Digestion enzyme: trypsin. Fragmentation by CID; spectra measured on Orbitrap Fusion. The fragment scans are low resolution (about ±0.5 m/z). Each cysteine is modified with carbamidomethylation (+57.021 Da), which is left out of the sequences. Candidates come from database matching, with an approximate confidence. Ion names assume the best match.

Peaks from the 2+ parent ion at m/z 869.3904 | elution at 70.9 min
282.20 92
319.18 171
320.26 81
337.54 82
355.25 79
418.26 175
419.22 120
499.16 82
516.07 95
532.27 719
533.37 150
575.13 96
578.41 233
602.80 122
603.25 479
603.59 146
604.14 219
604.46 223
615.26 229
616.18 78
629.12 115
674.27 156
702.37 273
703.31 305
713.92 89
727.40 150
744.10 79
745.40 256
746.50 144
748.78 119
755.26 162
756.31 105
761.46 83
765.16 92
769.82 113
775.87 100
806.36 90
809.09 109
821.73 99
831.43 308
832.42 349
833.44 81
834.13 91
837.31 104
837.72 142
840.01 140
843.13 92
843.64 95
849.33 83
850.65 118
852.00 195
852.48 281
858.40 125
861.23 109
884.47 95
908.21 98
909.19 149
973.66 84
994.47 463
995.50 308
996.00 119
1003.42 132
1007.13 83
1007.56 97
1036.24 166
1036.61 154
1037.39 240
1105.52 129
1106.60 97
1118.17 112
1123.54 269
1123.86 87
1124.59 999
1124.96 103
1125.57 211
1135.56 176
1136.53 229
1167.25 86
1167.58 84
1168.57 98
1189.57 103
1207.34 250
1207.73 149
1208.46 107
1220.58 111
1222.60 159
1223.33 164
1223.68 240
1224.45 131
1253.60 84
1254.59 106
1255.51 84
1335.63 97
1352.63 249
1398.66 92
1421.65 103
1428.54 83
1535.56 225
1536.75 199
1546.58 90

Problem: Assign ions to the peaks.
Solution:
- y3 +DGK, 319.18
- y4 +V, 418.26
- y5 +N, 532.27
- y6 +A, 603.25
- y7 +V, 702.37
- y8 +E, 831.43
- y9 +Y, 994.47
- y10 +E, 1123.54
- y11 +V, 1222.60
- b5, 516.07
- b6 +V, 615.26
- b10, 1135.56
- y10-18, 1105.52
- y5 isotope, 533.37
- b6 isotope, 616.18
- y9 isotope, 995.50
- y10-18 isotope, 1106.60

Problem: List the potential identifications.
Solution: AEGEEVEYEVANVDGK, secure, 99%